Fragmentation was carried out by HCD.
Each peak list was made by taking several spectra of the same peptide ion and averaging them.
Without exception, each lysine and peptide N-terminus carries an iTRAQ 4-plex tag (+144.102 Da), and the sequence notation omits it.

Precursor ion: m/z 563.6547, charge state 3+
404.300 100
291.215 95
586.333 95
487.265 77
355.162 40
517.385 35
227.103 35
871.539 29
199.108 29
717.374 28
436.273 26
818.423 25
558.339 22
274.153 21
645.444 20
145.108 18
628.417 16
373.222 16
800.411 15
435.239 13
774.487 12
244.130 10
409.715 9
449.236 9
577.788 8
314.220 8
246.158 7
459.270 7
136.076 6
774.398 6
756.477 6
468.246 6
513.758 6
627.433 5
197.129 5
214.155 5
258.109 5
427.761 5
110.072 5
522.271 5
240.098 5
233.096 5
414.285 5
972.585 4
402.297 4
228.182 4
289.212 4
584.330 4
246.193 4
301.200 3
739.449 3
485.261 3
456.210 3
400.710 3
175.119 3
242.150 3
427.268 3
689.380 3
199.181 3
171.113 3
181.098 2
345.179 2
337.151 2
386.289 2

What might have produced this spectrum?
EVNVMTPEQILK (prob. 99%)

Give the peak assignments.
145.108,cleaved tag
171.113,int. TP-CO
181.098,int. TP-H2O
199.108,int. TP
214.155,int. QI-CO
227.103,int. PE
233.096,int. MT
240.098,int. EQ-H2O
242.150,int. QI
246.158,a1
258.109,int. EQ
274.153,b1
291.215,y1
337.151,int. PEQ-H2O
355.162,int. PEQ
373.222,b2
386.289,y2-H2O
404.300,y2
427.268,y6-H2O^2+
427.761,y6-NH3^2+
436.273,y6^2+
456.210,int. TPEQ
459.270,a3
468.246,int. PEQI
487.265,b3
517.385,y3
558.339,a4
586.333,b4
627.433,y4-H2O
628.417,y4-NH3
645.444,y4
689.380,a5
717.374,b5
756.477,y5-H2O
774.487,y5
800.411,b6-H2O
818.423,b6
871.539,y6
972.585,y7

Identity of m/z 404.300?
The peak at m/z 404.300 is assigned to y2, which represents the last 2 residues (LK), charge 1+.

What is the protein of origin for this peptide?
DNA/RNA-binding protein ALBA2 (ALBA2, Q8IDN4), residues 160 to 171.

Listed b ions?
b1, b2, b3, b4, b5 and b6.

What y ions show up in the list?
y1, y2, y3, y4, y5, y6 and y7.